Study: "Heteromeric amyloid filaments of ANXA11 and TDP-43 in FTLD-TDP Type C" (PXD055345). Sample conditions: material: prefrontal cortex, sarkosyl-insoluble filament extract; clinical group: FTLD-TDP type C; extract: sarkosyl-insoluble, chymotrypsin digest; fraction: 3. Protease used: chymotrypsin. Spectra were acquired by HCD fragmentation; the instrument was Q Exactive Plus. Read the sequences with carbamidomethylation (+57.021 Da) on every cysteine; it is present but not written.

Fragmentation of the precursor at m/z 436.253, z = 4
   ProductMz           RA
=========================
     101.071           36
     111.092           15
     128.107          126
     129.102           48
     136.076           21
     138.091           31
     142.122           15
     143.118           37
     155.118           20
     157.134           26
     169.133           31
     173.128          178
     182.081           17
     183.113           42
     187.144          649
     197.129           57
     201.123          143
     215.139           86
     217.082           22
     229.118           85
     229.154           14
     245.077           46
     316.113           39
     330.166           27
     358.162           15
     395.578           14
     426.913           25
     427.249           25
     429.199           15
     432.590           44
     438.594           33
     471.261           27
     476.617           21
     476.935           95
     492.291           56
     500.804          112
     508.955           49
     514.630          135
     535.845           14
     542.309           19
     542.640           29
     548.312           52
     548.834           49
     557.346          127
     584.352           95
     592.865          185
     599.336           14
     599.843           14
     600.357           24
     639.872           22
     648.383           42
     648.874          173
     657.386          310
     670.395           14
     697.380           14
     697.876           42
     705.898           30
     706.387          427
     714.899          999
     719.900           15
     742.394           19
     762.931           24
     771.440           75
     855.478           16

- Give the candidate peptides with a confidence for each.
  VTLDEAIKITNRRVN
Chance of being right: 99%

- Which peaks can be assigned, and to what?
  500.804 y_8²⁺; 557.346 y_9²⁺; 592.865 y_10²⁺; 395.578 y_10³⁺; 657.386 y_11²⁺; 438.594 y_11³⁺; 714.899 y_12²⁺; 476.935 y_12³⁺; 771.440 y_13²⁺; 514.630 y_13³⁺; 548.312 y_14³⁺; 201.123 b_2; 742.394 b_7; 492.291 b_9²⁺; 599.843 b_11²⁺; 855.478 y_7-NH3; 548.834 y_9-NH3²⁺; 584.352 y_10-NH3²⁺; 648.383 y_11-H2O²⁺; 648.874 y_11-NH3²⁺; 705.898 y_12-H2O²⁺; 706.387 y_12-NH3²⁺; 762.931 y_13-NH3²⁺; 183.113 b_2-H2O; 173.128 a_2; 187.144 TL-CO internal; 197.129 TL-H2O internal; 215.139 TL internal; 217.082 DE-CO internal; 229.118 LD internal; 245.077 DE internal; 316.113 DEA internal; 330.166 TLD internal; 358.162 LDE internal; 427.249 NRR internal; 429.199 LDEA internal

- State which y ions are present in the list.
  y8, y9, y10, y11, y12, y13 and y14.

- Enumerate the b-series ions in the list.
  b2, b7, b9 and b11.

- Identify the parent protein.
  V-type proton ATPase subunit D (ATP6V1D, Q9Y5K8), residues 156 to 170.